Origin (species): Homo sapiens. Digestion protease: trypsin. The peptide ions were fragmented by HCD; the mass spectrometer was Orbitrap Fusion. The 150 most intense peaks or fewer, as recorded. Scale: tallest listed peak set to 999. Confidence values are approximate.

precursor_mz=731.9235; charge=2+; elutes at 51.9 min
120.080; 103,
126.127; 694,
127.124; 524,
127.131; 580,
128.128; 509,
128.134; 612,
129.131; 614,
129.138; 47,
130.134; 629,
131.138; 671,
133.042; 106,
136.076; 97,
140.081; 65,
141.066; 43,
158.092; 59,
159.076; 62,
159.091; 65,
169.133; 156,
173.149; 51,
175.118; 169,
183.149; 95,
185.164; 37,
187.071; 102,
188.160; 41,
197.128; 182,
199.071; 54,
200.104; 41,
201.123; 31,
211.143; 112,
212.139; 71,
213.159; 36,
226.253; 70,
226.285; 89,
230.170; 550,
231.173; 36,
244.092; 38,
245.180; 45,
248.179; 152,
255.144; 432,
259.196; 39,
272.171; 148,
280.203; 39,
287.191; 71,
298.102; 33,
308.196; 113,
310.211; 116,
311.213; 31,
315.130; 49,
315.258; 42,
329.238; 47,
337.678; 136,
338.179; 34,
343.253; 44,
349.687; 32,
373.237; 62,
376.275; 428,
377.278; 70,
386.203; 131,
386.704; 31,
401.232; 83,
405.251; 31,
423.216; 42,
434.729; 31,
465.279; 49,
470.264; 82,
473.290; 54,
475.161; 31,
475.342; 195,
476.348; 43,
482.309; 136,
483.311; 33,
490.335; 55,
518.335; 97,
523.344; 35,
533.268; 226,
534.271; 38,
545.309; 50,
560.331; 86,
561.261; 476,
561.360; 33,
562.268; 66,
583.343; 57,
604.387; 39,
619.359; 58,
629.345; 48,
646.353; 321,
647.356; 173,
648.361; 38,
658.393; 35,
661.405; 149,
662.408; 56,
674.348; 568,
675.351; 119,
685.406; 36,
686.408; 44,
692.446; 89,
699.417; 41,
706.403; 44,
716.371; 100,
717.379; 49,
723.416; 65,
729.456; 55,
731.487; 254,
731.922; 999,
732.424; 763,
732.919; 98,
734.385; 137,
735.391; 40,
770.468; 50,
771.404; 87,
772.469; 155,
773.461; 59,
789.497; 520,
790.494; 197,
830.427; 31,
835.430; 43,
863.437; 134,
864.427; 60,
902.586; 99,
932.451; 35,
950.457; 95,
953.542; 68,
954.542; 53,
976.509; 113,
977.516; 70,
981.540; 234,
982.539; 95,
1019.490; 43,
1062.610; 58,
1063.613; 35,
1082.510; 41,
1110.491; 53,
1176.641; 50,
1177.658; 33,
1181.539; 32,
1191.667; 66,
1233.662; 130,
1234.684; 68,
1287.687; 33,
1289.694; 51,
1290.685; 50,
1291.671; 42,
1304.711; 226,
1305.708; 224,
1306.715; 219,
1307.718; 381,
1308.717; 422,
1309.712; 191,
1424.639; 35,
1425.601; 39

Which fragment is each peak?
* 175.118 = y1
* 272.171 = y2
* 482.309 = y4
* 692.446 = y6
* 789.497 = y7
* 902.586 = y8
* 1062.610 = y9
* 1176.641 = y10
* 287.191 = b1
* 401.232 = b2
* 561.261 = b3
* 674.348 = b4
* 771.404 = b5
* 981.540 = b7
* 1191.667 = b9
* 158.092 = y1-17
* 255.144 = y2-17
* 465.279 = y4-17
* 772.469 = y7-17
* 259.196 = a1
* 373.237 = a2
* 533.268 = a3
* 646.353 = a4
* 953.542 = a7
* 723.416 = p-17^2
* 731.922 = p^2
* 308.196 = internal-LPP
* 405.251 = internal-PPLP
* 518.335 = internal-PPLPL
* 133.042 = immonium C(cam)
* 230.170 = tag ion
* 126.127 = reporter ion
* 127.124 = reporter ion
* 127.131 = reporter ion
* 128.128 = reporter ion
* 128.134 = reporter ion
* 129.131 = reporter ion
* 129.138 = reporter ion
* 130.134 = reporter ion
* 131.138 = reporter ion
* 231.173 = tag ion iso1
* 483.311 = y4 iso1
* 534.271 = a3 iso1
* 562.268 = b3 iso1
* 647.356 = a4 iso1
* 648.361 = a4 iso2
* 675.351 = b4 iso1
* 732.424 = p^2 iso1
* 732.919 = p^2 iso2
* 790.494 = y7 iso1
* 954.542 = a7 iso1
* 982.539 = b7 iso1
* 1063.613 = y9 iso1

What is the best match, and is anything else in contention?
(tmt)-GNC(cam)LPPLPLPR
Probability: 0.99